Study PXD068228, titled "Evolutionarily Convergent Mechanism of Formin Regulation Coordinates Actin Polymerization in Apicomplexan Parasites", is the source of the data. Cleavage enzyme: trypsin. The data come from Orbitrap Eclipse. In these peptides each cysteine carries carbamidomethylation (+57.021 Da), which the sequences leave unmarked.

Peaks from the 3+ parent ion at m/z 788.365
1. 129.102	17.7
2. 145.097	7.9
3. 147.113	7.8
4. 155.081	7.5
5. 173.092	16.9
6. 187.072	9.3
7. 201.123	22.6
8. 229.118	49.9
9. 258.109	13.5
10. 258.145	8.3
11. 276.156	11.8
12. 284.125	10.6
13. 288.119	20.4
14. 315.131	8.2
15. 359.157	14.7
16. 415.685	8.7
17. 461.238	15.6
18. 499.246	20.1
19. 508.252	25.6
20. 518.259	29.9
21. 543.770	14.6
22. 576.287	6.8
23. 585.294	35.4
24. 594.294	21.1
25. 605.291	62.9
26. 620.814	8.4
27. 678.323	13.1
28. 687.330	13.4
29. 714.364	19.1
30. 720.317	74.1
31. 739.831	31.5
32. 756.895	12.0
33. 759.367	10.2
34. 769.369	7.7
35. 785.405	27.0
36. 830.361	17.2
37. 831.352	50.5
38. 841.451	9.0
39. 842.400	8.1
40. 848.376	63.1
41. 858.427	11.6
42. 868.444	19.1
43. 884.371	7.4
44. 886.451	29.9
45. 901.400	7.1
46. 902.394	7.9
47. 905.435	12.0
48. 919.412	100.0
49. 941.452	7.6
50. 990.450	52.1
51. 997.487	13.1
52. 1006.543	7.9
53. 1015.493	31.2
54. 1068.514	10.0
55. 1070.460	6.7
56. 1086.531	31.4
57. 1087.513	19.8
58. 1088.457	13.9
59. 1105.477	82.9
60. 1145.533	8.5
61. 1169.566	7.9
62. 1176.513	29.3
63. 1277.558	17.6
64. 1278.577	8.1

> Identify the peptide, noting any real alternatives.
VEVKEEATEATADAAQDSGGQEK, probability 99%

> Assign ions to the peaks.
147.11: y1, 276.16: y2, 461.24: y4, 518.26: y5, 605.29: y6, 720.32: y7, 848.38: y8, 919.41: y9, 990.45: y10, 1105.48: y11, 1176.51: y12, 1277.56: y13, 229.12: b2, 714.36: b6, 785.41: b7, 886.45: b8, 1015.49: b9, 508.25: b9++, 1086.53: b10, 543.77: b10++, 594.29: b11++, 687.33: b13++, 129.10: y1-H2O, 258.15: y2-H2O, 830.36: y8-H2O, 831.35: y8-NH3, 415.69: y8-H2O++, 901.40: y9-H2O, 902.39: y9-NH3, 1088.46: y11-NH3, 868.44: b8-H2O, 997.49: b9-H2O, 499.25: b9-H2O++, 1068.51: b10-H2O, 1169.57: b11-H2O, 585.29: b11-H2O++, 678.32: b13-H2O++, 201.12: a2, 145.10: internal AT-CO, 155.08: internal AT-H2O, 173.09: internal AT, 187.07: internal AD, 258.11: internal QE, 288.12: internal TAD, 315.13: internal AQD, 359.16: internal ATAD